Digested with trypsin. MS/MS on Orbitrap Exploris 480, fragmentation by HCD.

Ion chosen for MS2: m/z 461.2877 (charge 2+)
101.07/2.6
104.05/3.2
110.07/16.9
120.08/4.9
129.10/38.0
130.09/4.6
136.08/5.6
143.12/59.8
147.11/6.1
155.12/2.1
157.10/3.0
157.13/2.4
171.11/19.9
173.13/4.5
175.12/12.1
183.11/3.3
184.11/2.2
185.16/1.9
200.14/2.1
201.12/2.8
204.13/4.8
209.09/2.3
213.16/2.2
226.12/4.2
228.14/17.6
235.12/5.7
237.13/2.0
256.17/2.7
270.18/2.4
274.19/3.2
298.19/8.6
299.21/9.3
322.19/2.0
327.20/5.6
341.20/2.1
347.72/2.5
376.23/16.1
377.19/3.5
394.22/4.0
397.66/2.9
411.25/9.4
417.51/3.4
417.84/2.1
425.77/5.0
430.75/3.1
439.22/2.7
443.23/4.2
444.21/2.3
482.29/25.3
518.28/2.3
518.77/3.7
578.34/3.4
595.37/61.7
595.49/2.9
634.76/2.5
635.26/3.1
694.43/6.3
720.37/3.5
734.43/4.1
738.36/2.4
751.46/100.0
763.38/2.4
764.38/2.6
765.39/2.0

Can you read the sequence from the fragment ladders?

The 2+ precursor ion, m/z 461.2877, has neutral mass 920.561 Da.

y ladder from the C-terminus, baseline water + proton = 19.018:
y1 175.12: +156.10 = R
y2 274.19: +99.07 = V
y3 411.25: +137.06 = H
y4 482.29: +71.04 = A
y5 595.37: +113.08 = L/I
y6 694.43: +99.06 = V
y7 751.46: +57.03 = G
Difference between MH+ and the last y ion: 170.11 = a gap, perhaps A + V, or G + L/I

The b series is read from the N-terminus and starts from a proton (1.007):
b2 171.11: +170.10 = a gap, perhaps A + V, or G + L/I
b3 228.14: +57.03 = G
b4 327.20: +99.06 = V

Putting the steps together: <170.10>GVLAHVR. This is not a full sequence. Each L may be isoleucine.

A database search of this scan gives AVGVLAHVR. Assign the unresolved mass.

The gap of 170.10 is AV, calculated 170.106.
Whole peptide: calculated 920.556 Da, measured 920.561.

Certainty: secure, 99%
Identified fragments:
175.12,y1
274.19,y2
411.25,y3
482.29,y4
595.37,y5
298.19,y5^2
694.43,y6
347.72,y6^2
751.46,y7
376.23,y7^2
425.77,y8^2
171.11,b2
228.14,b3
327.20,b4
394.22,y3-NH3
578.34,y5-NH3
734.43,y7-NH3
143.12,a2
200.14,a3
299.21,a4
129.10,int. VG-CO
157.10,int. VG
237.13,int. HV
256.17,int. VGV
270.18,int. GVL
322.19,int. LAH
110.07,imm. H